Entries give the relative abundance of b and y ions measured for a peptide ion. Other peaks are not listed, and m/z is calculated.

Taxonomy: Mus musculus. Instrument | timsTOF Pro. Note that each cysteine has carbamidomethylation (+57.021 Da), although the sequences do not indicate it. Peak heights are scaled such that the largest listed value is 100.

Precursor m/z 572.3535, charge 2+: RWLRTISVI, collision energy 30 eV
> 431.286 62 [y4+];
> 456.272 73 [b3+];
> 532.334 82 [y5+];
> 612.373 11 [b4+];
> 688.435 61 [y6+];
> 801.519 59 [y7+];
> 826.505 100 [b6+];
> 913.537 14 [b7+];
> 987.599 68 [y8+];
> 1012.605 34 [b8+]

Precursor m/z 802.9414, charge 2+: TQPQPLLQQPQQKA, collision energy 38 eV
> 327.166 74 [b3+];
> 455.225 100 [b4+];
> 474.267 42 [y4+];
> 552.278 81 [b5+];
> 571.320 59 [y5+];
> 665.362 34 [b6+];
> 699.378 66 [y6+];
> 778.446 48 [b7+];
> 827.437 47 [y7+];
> 906.504 43 [b8+];
> 940.521 49 [y8+];
> 1034.563 47 [b9+];
> 1053.605 9 [y9+]

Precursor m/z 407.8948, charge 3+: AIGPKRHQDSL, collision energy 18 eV
> 334.161 16 [y3+];
> 380.732 43 [b7++];
> 442.241 46 [y7++];
> 444.762 49 [b8++];
> 490.767 36 [y8++];
> 502.275 33 [b9++];
> 519.278 100 [y9++];
> 545.791 44 [b10++];
> 575.820 40 [y10++];
> 599.278 20 [y5+]

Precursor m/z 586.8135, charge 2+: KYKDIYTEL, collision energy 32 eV
> 362.192 36 [y3+];
> 420.261 18 [b3+];
> 525.255 28 [y4+];
> 535.287 31 [b4+];
> 638.340 12 [y5+];
> 648.372 48 [b5+];
> 753.367 13 [y6+];
> 811.435 100 [b6+];
> 881.461 26 [y7+];
> 912.483 56 [b7+];
> 1041.525 41 [b8+];
> 1044.525 13 [y8+]

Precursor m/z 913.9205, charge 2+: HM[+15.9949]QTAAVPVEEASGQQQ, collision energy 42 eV
> 403.194 16 [y3+];
> 413.160 32 [b3+];
> 460.215 30 [y4+];
> 514.208 38 [b4+];
> 547.247 83 [y5+];
> 585.245 41 [b5+];
> 618.284 16 [y6+];
> 656.282 37 [b6+];
> 747.327 36 [y7+];
> 755.350 100 [b7+];
> 852.403 39 [b8+];
> 876.369 38 [y8+];
> 951.472 8 [b9+];
> 975.438 31 [y9+];
> 1072.491 77 [y10+];
> 1080.514 20 [b10+]

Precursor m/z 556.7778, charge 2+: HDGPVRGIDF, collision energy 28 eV
> 310.115 70 [b3+];
> 607.320 61 [y5+];
> 803.441 100 [y7+];
> 860.462 64 [y8+];
> 947.469 90 [b9+];
> 975.489 79 [y9+]

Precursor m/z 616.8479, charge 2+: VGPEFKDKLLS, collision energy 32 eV
> 383.193 68 [b4+];
> 460.313 78 [y4+];
> 575.340 57 [y5+];
> 658.356 67 [b6+];
> 703.435 100 [y6+];
> 773.383 89 [b7+];
> 850.503 97 [y7+];
> 901.478 35 [b8+];
> 979.546 57 [y8+];
> 1014.562 86 [b9+];
> 1076.599 90 [y9+]